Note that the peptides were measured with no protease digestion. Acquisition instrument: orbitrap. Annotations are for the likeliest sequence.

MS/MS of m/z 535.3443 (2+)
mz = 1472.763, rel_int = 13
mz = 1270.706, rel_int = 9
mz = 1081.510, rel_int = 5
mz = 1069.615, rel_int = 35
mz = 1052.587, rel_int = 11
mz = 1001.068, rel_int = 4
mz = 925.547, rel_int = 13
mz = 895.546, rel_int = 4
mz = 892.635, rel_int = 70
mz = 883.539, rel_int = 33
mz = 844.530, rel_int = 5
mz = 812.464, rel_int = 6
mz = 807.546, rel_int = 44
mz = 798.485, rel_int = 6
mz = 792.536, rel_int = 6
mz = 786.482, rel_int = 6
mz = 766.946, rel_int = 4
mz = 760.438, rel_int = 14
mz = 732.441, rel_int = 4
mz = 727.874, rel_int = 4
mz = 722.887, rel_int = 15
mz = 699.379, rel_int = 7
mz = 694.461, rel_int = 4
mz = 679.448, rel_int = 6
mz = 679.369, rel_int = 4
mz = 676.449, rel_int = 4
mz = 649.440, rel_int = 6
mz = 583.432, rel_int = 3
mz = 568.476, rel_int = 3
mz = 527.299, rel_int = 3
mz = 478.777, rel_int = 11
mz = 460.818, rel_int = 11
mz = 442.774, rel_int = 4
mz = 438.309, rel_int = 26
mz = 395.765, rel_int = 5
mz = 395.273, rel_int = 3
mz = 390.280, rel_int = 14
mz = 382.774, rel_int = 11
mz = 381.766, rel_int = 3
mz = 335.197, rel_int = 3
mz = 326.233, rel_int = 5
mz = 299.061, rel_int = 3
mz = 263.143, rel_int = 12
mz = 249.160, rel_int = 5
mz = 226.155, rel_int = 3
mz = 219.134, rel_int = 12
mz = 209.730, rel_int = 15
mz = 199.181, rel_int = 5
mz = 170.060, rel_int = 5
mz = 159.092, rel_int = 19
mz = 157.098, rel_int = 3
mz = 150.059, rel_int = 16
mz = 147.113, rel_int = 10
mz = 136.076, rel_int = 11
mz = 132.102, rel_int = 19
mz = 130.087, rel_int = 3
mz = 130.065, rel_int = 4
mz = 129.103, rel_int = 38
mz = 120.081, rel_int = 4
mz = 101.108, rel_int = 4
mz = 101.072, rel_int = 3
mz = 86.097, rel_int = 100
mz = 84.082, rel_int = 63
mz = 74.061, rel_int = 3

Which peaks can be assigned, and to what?
150.059 = y1+; 263.143 = y2+; 844.530 = y7+; 226.155 = b2+; 438.309 = b4+; 694.461 = b6+; 807.546 = b7+; 460.818 = b8++; 676.449 = b6-H2O+; 395.273 = b7-H2O++; 395.765 = b7-NH3++; 101.108 = a1+; 679.448 = int. PVLKQI; 84.082 = Imm-K-NH3; 86.097 = Imm-L/I; 101.072 = Imm-Q

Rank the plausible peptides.
KPVLKQIIM, 99%

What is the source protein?
Gamma-tubulin complex component 5 (TUBGCP5, Q96RT8), residues 553 to 561.

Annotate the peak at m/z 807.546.
The annotation at m/z 807.546 is b7+, which stands for the first 7 residues (KPVLKQI), charge 1+.

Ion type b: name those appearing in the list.
b2, b4, b6, b7 and b8.